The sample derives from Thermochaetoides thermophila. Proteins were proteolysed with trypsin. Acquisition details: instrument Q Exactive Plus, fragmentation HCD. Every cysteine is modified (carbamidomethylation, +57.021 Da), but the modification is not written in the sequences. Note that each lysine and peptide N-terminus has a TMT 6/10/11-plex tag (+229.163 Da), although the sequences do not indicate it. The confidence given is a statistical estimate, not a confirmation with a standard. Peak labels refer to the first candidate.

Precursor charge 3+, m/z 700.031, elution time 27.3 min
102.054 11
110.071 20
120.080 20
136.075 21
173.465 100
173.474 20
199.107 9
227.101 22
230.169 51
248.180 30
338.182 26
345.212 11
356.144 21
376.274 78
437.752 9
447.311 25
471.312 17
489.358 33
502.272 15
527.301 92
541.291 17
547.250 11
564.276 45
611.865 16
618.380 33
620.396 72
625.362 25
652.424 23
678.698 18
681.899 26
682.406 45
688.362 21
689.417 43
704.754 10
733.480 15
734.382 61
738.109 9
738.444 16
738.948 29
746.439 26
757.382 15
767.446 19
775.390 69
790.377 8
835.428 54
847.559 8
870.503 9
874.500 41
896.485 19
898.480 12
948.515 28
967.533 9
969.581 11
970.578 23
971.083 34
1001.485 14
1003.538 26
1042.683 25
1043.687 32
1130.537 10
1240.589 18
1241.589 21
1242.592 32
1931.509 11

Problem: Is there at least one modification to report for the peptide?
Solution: Yes, specifically oxidation on M8.

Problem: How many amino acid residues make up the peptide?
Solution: 16 amino acid residues.

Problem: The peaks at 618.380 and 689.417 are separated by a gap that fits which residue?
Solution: The spacing comes out at 71.037. That corresponds to alanine (A), residue mass 71.037.

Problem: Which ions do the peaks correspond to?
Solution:
102.054  imm. E
120.080  imm. F
136.075  imm. Y
230.169  cleaved tag
338.182  y2
471.312  b2
547.250  y4-NH3
564.276  y4
618.380  b3
678.698  p-CH4SO+++
689.417  b4
734.382  y6
746.439  b5
835.428  y7
874.500  b6
948.515  y8
1003.538  b7

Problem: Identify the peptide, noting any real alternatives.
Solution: {"IQFAGQEM(+15.99)LTGLPEYR": 0.99}